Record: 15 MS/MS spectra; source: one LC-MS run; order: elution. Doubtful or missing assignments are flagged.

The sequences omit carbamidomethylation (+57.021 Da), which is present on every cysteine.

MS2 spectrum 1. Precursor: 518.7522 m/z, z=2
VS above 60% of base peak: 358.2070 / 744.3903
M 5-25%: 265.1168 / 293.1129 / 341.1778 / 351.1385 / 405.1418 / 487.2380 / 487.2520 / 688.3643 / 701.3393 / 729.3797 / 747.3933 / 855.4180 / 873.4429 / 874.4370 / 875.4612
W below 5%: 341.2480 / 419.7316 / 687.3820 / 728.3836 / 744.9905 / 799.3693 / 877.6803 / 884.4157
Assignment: YEGSIEPNK
Probability correct: 0.99
Matched peaks: y3 = 358.2070; y4 = 487.2520; y7 = 744.3903; y8 = 873.4429; b2 = 293.1129; y3-NH3 = 341.1778; y8-H2O = 855.4180; a2 = 265.1168

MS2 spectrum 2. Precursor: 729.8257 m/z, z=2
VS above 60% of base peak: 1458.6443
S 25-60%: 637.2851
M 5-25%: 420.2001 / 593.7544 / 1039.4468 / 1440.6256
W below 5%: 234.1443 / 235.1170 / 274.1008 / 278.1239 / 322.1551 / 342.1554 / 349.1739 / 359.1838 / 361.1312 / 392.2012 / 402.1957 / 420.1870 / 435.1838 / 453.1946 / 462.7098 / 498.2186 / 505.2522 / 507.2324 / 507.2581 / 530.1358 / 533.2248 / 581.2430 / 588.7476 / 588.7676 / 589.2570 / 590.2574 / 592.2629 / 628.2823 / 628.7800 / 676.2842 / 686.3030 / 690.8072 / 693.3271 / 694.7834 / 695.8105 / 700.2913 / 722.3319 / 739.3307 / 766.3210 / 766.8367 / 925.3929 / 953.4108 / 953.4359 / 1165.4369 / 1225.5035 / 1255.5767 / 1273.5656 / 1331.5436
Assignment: ANPHSMGAWSADSK
Probability correct: 0.99
Matched peaks: y2 = 234.1443; y3 = 349.1739; y6 = 693.3271; y11^2 = 588.7676; y12 = 1273.5656; y12^2 = 637.2851; b4 = 420.2001; b5 = 507.2324; b8 = 766.3210; b10 = 1039.4468; b12 = 1225.5035; y6-NH3 = 676.2842; y12-H2O = 1255.5767; y12-H2O^2 = 628.2823; y12-NH3^2 = 628.7800; b4-H2O = 402.1957; precursor = 1458.6443; int. PHSM = 453.1946

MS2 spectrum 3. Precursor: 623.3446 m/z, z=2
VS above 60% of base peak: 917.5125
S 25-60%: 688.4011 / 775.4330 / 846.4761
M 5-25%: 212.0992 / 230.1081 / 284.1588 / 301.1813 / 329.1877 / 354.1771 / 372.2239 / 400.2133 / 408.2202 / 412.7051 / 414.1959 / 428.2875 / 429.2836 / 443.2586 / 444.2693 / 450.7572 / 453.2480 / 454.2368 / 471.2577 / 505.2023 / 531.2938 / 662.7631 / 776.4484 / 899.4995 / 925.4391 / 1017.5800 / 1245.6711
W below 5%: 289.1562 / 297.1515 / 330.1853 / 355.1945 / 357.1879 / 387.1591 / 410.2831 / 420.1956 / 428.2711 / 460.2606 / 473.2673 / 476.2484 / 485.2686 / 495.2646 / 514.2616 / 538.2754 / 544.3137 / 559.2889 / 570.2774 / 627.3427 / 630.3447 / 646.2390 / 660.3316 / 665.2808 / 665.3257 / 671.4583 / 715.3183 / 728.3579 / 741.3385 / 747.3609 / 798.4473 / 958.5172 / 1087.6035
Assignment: NLTAAQEKKDK
Probability correct: 0.90
Matched peaks: y6 = 775.4330; y7 = 846.4761; y8 = 917.5125; b3 = 329.1877; b4 = 400.2133; b5 = 471.2577; b7 = 728.3579; y3-H2O = 372.2239; y5-NH3 = 630.3447; y8-H2O = 899.4995; b5-H2O = 453.2480; b5-NH3 = 454.2368; a3 = 301.1813

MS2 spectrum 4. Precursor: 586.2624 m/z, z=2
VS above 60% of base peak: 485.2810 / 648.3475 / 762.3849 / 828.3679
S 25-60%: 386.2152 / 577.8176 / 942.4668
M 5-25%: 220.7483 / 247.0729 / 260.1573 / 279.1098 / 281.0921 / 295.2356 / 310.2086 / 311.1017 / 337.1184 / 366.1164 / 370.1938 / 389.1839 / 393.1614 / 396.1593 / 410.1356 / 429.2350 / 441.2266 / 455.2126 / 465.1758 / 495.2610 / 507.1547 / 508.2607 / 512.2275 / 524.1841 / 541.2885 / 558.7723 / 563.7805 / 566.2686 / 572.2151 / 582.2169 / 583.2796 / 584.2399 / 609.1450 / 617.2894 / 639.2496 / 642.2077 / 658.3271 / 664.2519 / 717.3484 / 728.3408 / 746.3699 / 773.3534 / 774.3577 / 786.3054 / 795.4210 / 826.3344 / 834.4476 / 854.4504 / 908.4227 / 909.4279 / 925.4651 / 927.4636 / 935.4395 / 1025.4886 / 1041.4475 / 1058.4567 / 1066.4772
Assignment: DMYNYVNPR
Probability correct: 0.99
Matched peaks: y3 = 386.2152; y4 = 485.2810; y5 = 648.3475; y6 = 762.3849; y7 = 925.4651; b2 = 247.0729; b3 = 410.1356; b4 = 524.1841; b6 = 786.3054; y7-NH3 = 908.4227; b4-NH3 = 507.1547; int. MYNY = 572.2151; y7-NH3 M+1 = 909.4279

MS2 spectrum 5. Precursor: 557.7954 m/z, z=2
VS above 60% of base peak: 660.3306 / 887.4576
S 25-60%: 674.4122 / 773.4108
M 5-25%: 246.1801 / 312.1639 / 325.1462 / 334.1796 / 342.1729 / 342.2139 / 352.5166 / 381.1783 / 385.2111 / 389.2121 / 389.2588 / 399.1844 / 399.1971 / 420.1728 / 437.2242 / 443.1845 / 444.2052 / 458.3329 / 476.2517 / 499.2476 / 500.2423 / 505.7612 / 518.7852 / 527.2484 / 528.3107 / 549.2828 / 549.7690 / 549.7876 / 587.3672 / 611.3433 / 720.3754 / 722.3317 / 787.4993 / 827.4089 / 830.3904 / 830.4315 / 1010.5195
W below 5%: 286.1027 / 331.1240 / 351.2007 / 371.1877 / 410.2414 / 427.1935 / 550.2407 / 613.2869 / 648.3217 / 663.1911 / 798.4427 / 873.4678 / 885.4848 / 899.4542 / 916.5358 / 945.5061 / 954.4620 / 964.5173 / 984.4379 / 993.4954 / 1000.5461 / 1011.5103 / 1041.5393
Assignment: NINLGVDVDR
Probability correct: 0.99
Matched peaks: y3 = 389.2121; y6 = 660.3306; y7 = 773.4108; y8 = 887.4576; y9 = 1000.5461; b3 = 342.1729; b6 = 611.3433; b3-NH3 = 325.1462; precursor-NH3^2 = 549.2828; int. GVDV = 371.1877; precursor-NH3^2 M+1 = 549.7876

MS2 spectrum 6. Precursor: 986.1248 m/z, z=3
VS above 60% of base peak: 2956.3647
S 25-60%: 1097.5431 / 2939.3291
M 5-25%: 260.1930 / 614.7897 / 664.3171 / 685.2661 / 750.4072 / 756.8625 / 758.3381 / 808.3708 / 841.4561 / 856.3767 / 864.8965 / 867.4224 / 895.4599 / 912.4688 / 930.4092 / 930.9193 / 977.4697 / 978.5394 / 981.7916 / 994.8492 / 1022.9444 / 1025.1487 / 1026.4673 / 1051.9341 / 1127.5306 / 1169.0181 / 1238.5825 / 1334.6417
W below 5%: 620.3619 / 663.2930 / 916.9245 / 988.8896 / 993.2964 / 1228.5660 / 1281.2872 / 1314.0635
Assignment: SGMHIVNVTQCSGGSVNMGQYETSTALK
Probability correct: 0.60
Matched peaks: y2 = 260.1930; y6 = 620.3619; y8 = 912.4688; y10 = 1097.5431; y11 = 1228.5660; y11^2 = 614.7897; b15^2 = 758.3381; b17^2 = 864.8965; b18^2 = 930.4092; b20^2 = 1022.9444; b22^2 = 1169.0181; y12-NH3^2 = 663.2930; b17-NH3^2 = 856.3767; precursor = 2956.3647; b18^2 M+1 = 930.9193

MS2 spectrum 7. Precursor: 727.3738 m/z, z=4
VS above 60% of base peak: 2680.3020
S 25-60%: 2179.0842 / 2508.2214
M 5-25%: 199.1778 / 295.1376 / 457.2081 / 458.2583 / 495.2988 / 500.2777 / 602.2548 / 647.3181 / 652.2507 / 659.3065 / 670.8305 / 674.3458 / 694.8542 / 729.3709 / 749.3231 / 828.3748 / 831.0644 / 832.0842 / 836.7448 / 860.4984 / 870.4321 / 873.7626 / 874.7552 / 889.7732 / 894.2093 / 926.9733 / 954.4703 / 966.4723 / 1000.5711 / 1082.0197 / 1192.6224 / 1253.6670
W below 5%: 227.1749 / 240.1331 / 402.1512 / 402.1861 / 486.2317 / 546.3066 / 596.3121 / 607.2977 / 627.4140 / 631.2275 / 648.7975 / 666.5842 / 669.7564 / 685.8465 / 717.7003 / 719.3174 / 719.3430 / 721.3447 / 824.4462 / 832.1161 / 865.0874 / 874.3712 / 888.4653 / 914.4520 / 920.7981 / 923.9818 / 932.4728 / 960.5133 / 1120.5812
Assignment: LIATNNTYYLNKEDANAHDILLCVK
Probability correct: 0.90
Matched peaks: y7 = 860.4984; y11 = 1253.6670; y15^2 = 870.4321; y16^2 = 926.9733; y18 = 2179.0842; y21 = 2508.2214; y21^3 = 836.7448; y23 = 2680.3020; y23^4 = 670.8305; b2 = 227.1749; b19^3 = 721.3447; b24^3 = 920.7981; b5-H2O = 495.2988; a2 = 199.1778

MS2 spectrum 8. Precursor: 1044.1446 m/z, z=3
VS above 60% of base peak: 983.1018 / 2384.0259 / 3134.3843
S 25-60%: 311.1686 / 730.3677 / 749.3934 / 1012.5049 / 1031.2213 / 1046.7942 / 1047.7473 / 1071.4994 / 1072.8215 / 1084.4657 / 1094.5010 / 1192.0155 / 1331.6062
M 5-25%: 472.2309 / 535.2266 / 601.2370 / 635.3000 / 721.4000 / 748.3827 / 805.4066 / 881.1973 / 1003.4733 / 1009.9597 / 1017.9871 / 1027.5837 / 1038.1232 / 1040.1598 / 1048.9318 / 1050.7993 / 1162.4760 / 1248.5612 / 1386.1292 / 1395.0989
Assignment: LATGEYIGCFGLTEPDHGSDPGSM(ox)ITNFK
Probability correct: 0.60
Matched peaks: y19^2 = 1009.9597; y22^2 = 1192.0155; y23^2 = 1248.5612; b5 = 472.2309; b6 = 635.3000; b7 = 748.3827; b8 = 805.4066; b7-H2O = 730.3677; b10-H2O = 1094.5010; precursor-H2O^3 = 1038.1232

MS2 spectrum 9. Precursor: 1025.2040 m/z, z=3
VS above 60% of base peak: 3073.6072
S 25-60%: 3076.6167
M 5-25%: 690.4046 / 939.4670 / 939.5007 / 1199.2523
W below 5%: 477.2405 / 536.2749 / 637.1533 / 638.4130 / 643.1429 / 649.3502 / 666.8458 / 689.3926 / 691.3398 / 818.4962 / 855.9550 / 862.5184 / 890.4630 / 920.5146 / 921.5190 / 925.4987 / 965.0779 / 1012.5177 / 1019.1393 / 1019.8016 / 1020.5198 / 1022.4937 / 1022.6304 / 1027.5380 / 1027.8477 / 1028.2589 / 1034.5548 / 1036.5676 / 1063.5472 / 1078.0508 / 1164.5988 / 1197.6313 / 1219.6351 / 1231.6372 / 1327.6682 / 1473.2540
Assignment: KNYAVIKPTVNSDFEAVYNGILTNFQK
Probability correct: 0.90
Matched peaks: y4 = 536.2749; y8 = 920.5146; y9 = 1034.5548; y10 = 1197.6313; y26^2 = 1473.2540; b4 = 477.2405; b6 = 689.3926; b18^2 = 1020.5198

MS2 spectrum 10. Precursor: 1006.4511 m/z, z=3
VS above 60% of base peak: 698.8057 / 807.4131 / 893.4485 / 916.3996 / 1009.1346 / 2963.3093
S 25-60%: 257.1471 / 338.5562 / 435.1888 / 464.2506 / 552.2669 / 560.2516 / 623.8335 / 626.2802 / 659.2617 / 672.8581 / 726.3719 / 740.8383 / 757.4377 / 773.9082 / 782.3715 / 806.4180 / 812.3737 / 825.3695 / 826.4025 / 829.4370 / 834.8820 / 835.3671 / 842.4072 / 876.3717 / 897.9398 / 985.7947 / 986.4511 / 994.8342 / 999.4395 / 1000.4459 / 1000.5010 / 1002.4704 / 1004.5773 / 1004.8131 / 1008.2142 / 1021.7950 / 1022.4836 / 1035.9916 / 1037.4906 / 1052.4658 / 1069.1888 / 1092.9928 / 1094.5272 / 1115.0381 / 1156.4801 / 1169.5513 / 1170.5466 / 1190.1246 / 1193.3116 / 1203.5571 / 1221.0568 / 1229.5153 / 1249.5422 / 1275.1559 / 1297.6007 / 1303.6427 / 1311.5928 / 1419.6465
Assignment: NPTNAPAFSADYFTTSYFESNLDLGM(ox)K
Probability correct: 0.90
Matched peaks: y4 = 464.2506; y7 = 806.4180; y8 = 893.4485; y9 = 1022.4836; y10 = 1169.5513; y12 = 1419.6465; b12 = 1249.5422; y8-CH4SO = 829.4370; precursor-H2O^3 = 1000.4459; y10 M+1 = 1170.5466

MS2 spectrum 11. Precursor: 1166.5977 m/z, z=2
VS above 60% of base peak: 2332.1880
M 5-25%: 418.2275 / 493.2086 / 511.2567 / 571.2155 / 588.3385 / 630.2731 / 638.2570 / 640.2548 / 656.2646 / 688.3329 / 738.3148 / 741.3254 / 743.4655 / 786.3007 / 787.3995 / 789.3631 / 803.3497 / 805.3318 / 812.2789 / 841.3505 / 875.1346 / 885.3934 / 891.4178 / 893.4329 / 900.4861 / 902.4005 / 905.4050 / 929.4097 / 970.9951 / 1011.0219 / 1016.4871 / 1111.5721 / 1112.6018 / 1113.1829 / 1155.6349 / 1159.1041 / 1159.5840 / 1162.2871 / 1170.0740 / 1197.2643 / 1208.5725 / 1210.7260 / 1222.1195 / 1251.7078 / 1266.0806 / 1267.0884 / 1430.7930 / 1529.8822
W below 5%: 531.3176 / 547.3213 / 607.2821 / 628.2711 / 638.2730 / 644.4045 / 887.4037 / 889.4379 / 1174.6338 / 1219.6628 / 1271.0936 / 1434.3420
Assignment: NYNTYFVPENAYLVIIGDVK
Probability correct: 0.90
Matched peaks: y4 = 418.2275; y5 = 531.3176; y6 = 644.4045; y7 = 743.4655; y13 = 1430.7930; y14 = 1529.8822; b4 = 493.2086; b5 = 656.2646; b6 = 803.3497; b7 = 902.4005; b5-H2O = 638.2570; b6-NH3 = 786.3007; b7-NH3 = 885.3934; a5 = 628.2711; precursor = 2332.1880; int. TYFV = 511.2567; int. PENAYL = 688.3329

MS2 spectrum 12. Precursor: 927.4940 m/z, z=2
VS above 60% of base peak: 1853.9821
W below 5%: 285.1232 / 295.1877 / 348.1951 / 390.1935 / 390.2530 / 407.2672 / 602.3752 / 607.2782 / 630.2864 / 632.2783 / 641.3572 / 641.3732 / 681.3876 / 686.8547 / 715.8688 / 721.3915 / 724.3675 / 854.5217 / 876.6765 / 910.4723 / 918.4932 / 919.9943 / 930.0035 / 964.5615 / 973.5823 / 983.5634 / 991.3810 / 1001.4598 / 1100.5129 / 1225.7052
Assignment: GMLDNVNKEVISFLFK
Probability correct: 0.90
Matched peaks: y3 = 407.2672; y5 = 641.3732; b6 = 630.2864; b9 = 1001.4598; b13^2 = 724.3675; y8-H2O = 964.5615; precursor-H2O^2 = 918.4932; precursor = 1853.9821

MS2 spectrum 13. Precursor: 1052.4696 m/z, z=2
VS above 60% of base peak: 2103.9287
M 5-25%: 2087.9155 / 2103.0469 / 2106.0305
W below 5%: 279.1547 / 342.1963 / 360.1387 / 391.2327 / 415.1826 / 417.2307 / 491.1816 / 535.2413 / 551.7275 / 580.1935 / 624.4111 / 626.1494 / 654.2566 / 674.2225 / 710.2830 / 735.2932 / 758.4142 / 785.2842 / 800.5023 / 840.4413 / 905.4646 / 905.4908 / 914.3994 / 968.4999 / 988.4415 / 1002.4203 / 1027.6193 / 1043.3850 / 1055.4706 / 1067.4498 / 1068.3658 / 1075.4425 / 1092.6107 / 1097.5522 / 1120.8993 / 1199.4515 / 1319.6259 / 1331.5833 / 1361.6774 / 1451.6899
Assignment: MPMMYMDDAIDATINIMK
Probability correct: 0.90
Matched peaks: y3 = 391.2327; y8 = 905.4646; y12 = 1319.6259; b3 = 360.1387; b4 = 491.1816; b5 = 654.2566; b6 = 785.2842; b10 = 1199.4515; b9-H2O = 1068.3658

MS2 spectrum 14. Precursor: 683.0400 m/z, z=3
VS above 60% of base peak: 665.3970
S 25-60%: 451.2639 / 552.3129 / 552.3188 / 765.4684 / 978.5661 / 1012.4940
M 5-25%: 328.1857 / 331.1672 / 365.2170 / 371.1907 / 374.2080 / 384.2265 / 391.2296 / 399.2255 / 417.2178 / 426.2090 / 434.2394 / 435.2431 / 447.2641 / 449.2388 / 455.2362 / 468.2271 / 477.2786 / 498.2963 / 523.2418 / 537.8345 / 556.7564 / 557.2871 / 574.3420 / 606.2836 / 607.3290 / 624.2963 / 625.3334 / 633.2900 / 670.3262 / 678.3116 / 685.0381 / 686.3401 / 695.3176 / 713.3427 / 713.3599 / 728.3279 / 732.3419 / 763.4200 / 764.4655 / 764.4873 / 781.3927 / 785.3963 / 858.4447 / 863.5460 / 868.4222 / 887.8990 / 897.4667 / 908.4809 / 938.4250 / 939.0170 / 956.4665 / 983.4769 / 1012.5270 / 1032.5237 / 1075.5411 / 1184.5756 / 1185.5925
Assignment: ATPIENSTAAIDVVLTYLR
Probability correct: 0.90
Matched peaks: y3 = 451.2639; y4 = 552.3129; y5 = 665.3970; y6 = 764.4655; y8 = 978.5661; b7 = 713.3427; b10 = 956.4665; b12 = 1184.5756; y3-NH3 = 434.2394; b4-H2O = 365.2170; int. IDV = 328.1857; int. AAID = 371.1907; int. AIDV = 399.2255

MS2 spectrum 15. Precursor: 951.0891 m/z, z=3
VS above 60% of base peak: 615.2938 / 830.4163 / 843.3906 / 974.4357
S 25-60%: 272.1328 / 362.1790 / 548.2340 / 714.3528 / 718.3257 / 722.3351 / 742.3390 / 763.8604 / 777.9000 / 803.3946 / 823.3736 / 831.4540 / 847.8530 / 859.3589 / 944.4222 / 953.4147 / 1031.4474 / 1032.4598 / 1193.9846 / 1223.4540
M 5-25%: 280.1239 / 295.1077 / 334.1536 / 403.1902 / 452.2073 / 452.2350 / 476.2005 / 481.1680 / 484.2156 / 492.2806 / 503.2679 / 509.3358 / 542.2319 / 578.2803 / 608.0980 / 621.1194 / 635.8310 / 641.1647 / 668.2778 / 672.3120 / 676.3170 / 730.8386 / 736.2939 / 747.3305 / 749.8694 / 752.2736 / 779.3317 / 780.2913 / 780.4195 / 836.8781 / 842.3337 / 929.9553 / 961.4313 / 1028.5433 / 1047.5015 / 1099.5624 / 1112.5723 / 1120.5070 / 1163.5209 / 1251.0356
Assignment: NAFVGNNIMYSFTTEMGMEVYYNR
Probability correct: 0.90
Matched peaks: y4 = 615.2938; y5 = 714.3528; y6 = 843.3906; y7 = 974.4357; y8 = 1031.4474; y12^2 = 747.3305; b8 = 830.4163; y2-NH3 = 272.1328; y21-H2O^2 = 1251.0356; b9-NH3 = 944.4222; y8 M+1 = 1032.4598

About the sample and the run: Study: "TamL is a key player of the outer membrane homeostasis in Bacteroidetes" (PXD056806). The biological source of the sample is Flavobacterium johnsoniae. The study asks what the TamA-like lipoprotein TamL does in the Bacteroidota Flavobacterium johnsoniae, using an IPTG-controlled TamL depletion strain. Cells were grown with IPTG (TamL expressed) or without it (TamL depleted), and outer membrane fractions and outer membrane vesicles were compared by label-free proteomics, with lipidomics and pull-downs as further analyses. Conditions of this sample: medium: CYE medium. Digestion: trypsin. Mass spectrometer: timsTOF Pro.